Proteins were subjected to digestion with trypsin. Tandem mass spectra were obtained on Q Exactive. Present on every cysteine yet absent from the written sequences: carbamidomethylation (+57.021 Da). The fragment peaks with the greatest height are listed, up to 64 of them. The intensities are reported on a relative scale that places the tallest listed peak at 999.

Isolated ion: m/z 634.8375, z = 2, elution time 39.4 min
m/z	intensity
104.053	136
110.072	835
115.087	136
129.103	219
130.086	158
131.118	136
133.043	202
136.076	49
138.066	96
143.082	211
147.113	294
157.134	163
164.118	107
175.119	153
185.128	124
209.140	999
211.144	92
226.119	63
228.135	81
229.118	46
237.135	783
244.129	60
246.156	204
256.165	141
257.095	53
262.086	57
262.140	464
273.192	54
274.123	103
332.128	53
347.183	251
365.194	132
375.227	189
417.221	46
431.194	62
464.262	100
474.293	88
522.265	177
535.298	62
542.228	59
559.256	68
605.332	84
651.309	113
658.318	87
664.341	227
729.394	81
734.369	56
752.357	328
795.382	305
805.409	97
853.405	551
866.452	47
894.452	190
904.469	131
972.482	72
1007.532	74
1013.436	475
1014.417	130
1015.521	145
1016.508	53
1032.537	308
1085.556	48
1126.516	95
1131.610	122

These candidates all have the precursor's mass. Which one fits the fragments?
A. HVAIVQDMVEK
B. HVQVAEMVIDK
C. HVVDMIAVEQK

HVQVAEMVIDK, labeled B.

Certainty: firm, 99%
Fragment matches: 147.113 -> y1; 262.140 -> y2; 375.227 -> y3; 474.293 -> y4; 605.332 -> y5; 734.369 -> y6; 805.409 -> y7; 1032.537 -> y9; 1131.610 -> y10; 237.135 -> b2; 365.194 -> b3; 464.262 -> b4; 535.298 -> b5; 664.341 -> b6; 795.382 -> b7; 894.452 -> b8; 1007.532 -> b9; 129.103 -> y1-H2O; 130.086 -> y1-NH3; 244.129 -> y2-H2O; 1015.521 -> y9-NH3; 347.183 -> b3-H2O; 209.140 -> a2; 866.452 -> a8; 228.135 -> internal VQ; 229.118 -> internal ID; 332.128 -> internal AEM; 431.194 -> internal VAEM; 104.053 -> imm(M); 110.072 -> imm(H)
Another precursor seems to contribute: AALCTTEFEAR, 2+, precursor 634.80. Ions: 143.082 -> b2; 175.119 -> y1; 246.156 -> y2; 256.165 -> b3; 522.265 -> y4; 651.309 -> y5; 752.357 -> y6; 853.405 -> y7; 1013.436 -> y8; 1126.516 -> y9